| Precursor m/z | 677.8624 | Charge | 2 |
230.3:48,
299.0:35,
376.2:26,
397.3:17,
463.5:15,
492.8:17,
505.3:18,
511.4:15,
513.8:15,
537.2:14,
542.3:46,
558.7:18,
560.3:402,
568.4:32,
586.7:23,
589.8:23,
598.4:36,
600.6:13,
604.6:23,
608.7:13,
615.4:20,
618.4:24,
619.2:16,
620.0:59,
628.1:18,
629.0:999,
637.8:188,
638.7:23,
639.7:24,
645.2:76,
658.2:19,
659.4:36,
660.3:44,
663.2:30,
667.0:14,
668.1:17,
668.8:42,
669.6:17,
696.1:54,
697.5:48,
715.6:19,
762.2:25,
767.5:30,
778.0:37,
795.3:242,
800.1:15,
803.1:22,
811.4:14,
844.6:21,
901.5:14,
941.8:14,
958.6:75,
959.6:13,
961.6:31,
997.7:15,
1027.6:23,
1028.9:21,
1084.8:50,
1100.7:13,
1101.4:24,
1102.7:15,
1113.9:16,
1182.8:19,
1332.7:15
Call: [TMT6plex]-S[Phospho]GGGQVPSK[TMT6plex]
Confidence: secure
Mods: a TMT 6/10/11-plex tag on the N-terminus, phosphorylation on S1 and a TMT 6/10/11-plex tag on K9
Formula: C49[13C]8H98N13[15N]2O20P
Monoisotopic mass: 1353.7059 Da
Bond coverage: 5 of 8
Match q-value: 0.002
Neutral mass: 1353.710 Da
Marked peaks: y(1) (376.2) | y(3)-H2O (542.3) | y(3) (560.3) | b(5)-H3PO4 (598.4) | parent-H3PO4²⁺ (629.0) | y(4) (659.4) | parent-H2O²⁺ (668.8) | b(5) (696.1) | b(6)-H3PO4 (697.5) | b(6) (795.3) | y(6) (844.6) | y(8) (958.6) | y(8) 13C (959.6)

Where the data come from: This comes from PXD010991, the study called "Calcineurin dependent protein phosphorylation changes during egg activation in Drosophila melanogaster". The sample is from Drosophila melanogaster. The protease here was trypsin. Which instrument? Orbitrap Fusion. Fragment m/z values are accurate only to about 0.5.